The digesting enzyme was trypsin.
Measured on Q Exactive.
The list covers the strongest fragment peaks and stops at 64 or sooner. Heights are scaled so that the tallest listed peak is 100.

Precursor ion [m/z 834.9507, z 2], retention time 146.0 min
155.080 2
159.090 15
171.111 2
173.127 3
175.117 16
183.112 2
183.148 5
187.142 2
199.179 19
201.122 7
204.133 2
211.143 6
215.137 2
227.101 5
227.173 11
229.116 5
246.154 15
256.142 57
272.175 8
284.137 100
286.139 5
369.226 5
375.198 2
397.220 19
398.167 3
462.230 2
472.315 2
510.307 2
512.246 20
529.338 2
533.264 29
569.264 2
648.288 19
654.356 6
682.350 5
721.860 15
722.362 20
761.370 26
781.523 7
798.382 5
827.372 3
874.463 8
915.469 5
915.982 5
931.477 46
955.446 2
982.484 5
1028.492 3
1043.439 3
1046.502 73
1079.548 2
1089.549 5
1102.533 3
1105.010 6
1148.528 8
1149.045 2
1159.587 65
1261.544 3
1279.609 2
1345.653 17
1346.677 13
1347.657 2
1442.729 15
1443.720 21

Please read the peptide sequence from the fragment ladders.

The uncharged mass of the precursor at m/z 834.9507 (2+) is 1667.887 Da.

From a start of water plus a proton (19.018), the y ions read from the C-terminal end:
y1 175.117: +156.099 = R
y2 246.154: +71.037 = A
y3 375.198: +129.044 = E
y4 462.230: +87.032 = S
y5 533.264: +71.034 = A
y6 648.288: +115.024 = D
y7 761.370: +113.082 = L/I
y8 874.463: +113.093 = L/I
y9 931.477: +57.014 = G
y10 1046.502: +115.025 = D
y11 1159.587: +113.085 = L/I
y12 1345.653: +186.066 = W
From the last y ion to the whole peptide (MH+): 323.24 = a stretch that the mass alone does not identify

b series, read from the N-terminus, beginning at a proton (1.007):
b2 227.173: +226.166 = perhaps L/I + L/I
b4 510.307: +283.134 = perhaps P + W (order unknown)

Between the cleavages of b 227.173 and y 1345.653, by the precursor mass: 97.08 = P

These singly charged ions give only part of the sequence: [226.166 Da]PWLDGLLDASEAR. Any L could be I.

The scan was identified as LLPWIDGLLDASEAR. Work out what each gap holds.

226.166 = LL (calculated 226.168)
The whole peptide comes to 1667.888 Da, against 1667.887 measured.

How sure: 0.99
Fragment ions: 159.090 = W immonium, 171.111 = int(GL), 175.117 = y1, 183.148 = int(LP-CO), 199.179 = a2, 201.122 = int(ID-CO), 211.143 = int(LP), 227.173 = b2, 229.116 = int(ID), 246.154 = y2, 256.142 = int(PW-CO), 284.137 = int(PW), 286.139 = int(IDG), 375.198 = y3, 397.220 = int(LPW), 462.230 = y4, 510.307 = b4, 512.246 = int(PWID), 533.264 = y5, 569.264 = int(PWIDG), 648.288 = y6, 682.350 = int(PWIDGL), 721.860 = y13^2, 722.362 = y13^2 isotope, 761.370 = y7, 874.463 = y8, 931.477 = y9, 1028.492 = y10-H2O, 1046.502 = y10, 1159.587 = y11, 1345.653 = y12, 1442.729 = y13